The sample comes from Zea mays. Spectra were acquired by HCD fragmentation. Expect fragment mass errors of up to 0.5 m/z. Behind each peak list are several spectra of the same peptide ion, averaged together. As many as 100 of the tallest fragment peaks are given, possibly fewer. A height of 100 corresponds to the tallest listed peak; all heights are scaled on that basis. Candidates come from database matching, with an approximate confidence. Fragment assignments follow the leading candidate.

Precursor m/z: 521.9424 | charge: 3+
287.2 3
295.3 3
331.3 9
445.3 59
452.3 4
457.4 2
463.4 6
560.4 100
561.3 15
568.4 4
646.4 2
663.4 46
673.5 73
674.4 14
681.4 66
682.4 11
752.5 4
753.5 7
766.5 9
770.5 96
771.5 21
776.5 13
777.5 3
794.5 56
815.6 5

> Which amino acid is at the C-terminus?
Arginine (R).

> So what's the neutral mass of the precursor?
From (m/z − 1.00728) × 3 we get 1562.805 Da.

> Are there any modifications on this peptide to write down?
The answer is no.

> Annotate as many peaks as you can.
y3 = 331.3, y4 = 445.3, y5 = 560.4, y5+i = 561.3, b6-H2O = 663.4, y6 = 673.5, y6+i = 674.4, b6 = 681.4, y7-H2O = 752.5, y7-NH3 = 753.5, a7 = 766.5, y7 = 770.5, y7+i = 771.5, b7-H2O = 776.5, b7-H2O+i = 777.5, b7 = 794.5

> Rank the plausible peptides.
EAHITELPLDNGVR [0.99]